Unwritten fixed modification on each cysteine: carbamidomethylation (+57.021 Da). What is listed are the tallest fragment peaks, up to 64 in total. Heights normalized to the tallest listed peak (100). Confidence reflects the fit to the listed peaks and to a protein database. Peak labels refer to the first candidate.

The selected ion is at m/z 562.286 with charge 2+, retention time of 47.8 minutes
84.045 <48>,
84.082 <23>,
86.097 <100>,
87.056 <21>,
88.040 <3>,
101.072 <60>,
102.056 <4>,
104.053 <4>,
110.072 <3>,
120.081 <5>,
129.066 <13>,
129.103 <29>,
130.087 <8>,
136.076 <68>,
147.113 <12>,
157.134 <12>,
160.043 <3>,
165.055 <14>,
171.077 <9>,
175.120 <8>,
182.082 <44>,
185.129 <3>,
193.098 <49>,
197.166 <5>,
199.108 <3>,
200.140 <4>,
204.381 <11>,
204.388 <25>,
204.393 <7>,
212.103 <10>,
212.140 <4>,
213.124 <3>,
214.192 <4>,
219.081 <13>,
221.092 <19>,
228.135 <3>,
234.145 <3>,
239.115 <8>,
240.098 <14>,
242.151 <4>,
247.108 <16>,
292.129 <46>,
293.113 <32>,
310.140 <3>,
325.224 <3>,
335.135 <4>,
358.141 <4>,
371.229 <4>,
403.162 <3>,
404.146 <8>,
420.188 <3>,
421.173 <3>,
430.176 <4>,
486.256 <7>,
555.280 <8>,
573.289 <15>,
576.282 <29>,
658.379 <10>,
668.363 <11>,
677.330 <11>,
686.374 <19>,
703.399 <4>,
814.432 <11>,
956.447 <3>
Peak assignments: y(1) at 182.08, y(2) at 310.14, b(3) at 371.23, b(4) at 486.26, b(5) at 573.29, b(6) at 686.37, b(7) at 814.43, y(2)-H2O at 292.13, y(2)-NH3 at 293.11, y(3)-H2O at 420.19, y(3)-NH3 at 421.17, b(5)-H2O at 555.28, b(6)-H2O at 668.36, a(2) at 214.19, a(6) at 658.38, immonium E-H2O at 84.05, immonium K-NH3 at 84.08, immonium L/I at 86.10, immonium D at 88.04, immonium Q at 101.07, immonium E at 102.06, immonium Y at 136.08
Suggested sequence: KLEDSIQQY
P(correct): 0.99
Modifications: none | Explained intensity: 56% | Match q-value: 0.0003 | Termini: one end was not made by the enzyme | Order not fixed by the main ion series: K1-E3

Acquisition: Digestion of the proteins employed trypsin. The mass spectrometer was Q Exactive.